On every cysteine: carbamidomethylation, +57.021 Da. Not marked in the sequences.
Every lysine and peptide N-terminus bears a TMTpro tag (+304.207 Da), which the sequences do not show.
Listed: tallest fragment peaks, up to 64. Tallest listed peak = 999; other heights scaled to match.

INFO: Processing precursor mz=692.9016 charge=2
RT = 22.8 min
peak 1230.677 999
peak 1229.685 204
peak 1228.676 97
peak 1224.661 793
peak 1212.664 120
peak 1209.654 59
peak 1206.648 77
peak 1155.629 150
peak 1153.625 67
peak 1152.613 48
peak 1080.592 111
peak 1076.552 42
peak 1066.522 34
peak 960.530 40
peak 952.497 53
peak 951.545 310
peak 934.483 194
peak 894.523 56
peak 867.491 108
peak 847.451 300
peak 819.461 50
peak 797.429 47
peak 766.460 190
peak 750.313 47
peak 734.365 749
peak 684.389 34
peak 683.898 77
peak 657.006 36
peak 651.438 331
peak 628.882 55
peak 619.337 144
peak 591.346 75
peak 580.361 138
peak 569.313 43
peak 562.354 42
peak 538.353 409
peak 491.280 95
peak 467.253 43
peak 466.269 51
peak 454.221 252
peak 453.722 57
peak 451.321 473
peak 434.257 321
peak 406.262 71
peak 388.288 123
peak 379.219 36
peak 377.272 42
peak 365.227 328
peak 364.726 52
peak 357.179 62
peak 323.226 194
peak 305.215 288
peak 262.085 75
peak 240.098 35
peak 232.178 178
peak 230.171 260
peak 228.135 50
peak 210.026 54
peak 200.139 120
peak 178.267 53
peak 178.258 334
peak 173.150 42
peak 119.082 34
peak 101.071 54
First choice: EGQDISK - almost certain
Modified residues: only the fixed ones | Elemental formula: C47[13C]14H103N11[15N]4O20 | Calculated mass: 1383.7855 Da | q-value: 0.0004 | Taxon: Mus musculus | Residues the ladder does not order: none
Fragment assignments:
101.071	Imm-Q
305.215	whole tag
357.179	QDI internal
406.262	a1
434.257	b1
451.321	y1
491.280	b2
538.353	y2
591.346	a3
619.337	b3
651.438	y3
683.898	precursor-H2O(2+)
684.389	precursor-NH3(2+)
734.365	b4
766.460	y4
847.451	b5
894.523	y5
934.483	b6
951.545	y6

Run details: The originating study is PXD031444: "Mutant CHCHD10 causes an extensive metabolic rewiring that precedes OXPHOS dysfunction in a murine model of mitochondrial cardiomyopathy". The material is from Mus musculus. The sample: material: heart. Proteins were subjected to digestion with trypsin. Mass spectrometer Orbitrap Fusion Lumos, fragmentation HCD.